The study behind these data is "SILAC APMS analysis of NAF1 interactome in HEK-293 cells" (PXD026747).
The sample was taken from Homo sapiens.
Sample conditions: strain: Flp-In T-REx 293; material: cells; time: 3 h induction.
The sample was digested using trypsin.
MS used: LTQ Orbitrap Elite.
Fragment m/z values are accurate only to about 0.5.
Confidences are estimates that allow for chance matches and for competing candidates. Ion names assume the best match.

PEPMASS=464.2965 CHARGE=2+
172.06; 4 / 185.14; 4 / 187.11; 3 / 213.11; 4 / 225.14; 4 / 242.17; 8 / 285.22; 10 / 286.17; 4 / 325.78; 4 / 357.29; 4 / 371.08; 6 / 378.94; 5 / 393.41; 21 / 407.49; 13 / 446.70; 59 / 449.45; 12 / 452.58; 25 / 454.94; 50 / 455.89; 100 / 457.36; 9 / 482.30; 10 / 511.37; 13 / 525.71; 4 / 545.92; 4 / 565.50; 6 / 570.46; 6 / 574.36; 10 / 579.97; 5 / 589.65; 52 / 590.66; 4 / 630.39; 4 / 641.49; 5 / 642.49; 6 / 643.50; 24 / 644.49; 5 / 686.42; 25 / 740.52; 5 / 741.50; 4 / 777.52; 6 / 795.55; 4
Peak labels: 511.37: y4; 643.50: y5; 378.94: y6++; 407.49: y7++; 172.06: b2; 285.22: b3; 630.39: b6; 777.52: b7; 795.55: y7-H2O; 454.94: p-H2O++; 644.49: y5 iso1
Best hit: NGIK[Label:2H(4)]VNFK[Label:2H(4)] (prob. 0.99)
Monoisotopic mass: 926.5789 Da
Cleavages seen: 6 of 7
Protein: Green fluorescent protein (GFP, P42212)
Location: 159-166
Taxon: Aequorea victoria